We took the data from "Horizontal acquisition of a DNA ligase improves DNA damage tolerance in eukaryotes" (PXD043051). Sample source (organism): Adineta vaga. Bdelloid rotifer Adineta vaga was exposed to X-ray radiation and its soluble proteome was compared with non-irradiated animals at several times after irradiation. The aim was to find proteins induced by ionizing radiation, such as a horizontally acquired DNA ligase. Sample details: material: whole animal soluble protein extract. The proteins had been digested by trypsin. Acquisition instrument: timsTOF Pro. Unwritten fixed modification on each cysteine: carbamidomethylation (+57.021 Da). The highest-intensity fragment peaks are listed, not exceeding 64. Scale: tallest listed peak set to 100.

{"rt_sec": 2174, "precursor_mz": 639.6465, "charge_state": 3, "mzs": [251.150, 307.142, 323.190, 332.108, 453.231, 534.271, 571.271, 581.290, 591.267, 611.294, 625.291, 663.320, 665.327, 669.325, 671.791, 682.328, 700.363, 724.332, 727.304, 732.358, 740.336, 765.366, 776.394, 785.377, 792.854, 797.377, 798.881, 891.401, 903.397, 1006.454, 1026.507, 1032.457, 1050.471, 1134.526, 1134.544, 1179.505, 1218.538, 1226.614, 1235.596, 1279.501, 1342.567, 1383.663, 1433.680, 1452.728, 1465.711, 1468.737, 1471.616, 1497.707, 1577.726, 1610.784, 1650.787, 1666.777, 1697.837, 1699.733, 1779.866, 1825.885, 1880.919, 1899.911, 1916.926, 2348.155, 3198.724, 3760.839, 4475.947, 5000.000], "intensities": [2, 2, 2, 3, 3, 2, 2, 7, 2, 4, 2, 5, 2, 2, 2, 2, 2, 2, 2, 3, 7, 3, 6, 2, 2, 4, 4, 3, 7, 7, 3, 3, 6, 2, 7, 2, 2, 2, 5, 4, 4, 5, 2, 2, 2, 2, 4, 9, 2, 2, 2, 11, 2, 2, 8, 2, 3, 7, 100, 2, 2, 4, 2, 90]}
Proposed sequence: HLAMQTTKDDLENLCK
Match confidence: 99%
Elemental formula: C79H133N23O28S2; Mass error: +2.3 ppm; Matched intensity: 50%; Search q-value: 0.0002; Neutral mass: 1915.918 Da; Order taken from the database: A3-M4, C15-K16
Assigned peaks: 307.142 = y2 +CK | 534.271 = y4 +NL | 663.320 = y5 +E | 776.394 = y6 +L | 1006.454 = y8 +DD | 1134.544 = y9 +K | 1235.596 = y10 +T | 1666.777 = y14 | 1779.866 = y15 +L | 251.150 = b2 +HL | 453.231 = b4 +AM | 581.290 = b5 +Q | 682.328 = b6 +T | 1026.507 = b9 +TKD | 571.271 = b10 2+ +D | 1383.663 = b12 +LE | 1497.707 = b13 +N | 1610.784 = b14 +L | 724.332 = y12-NH3 2+ | 1577.726 = y13-H2O | 765.366 = b7-H2O | 797.377 = b14-NH3 2+ | 1916.926 = parent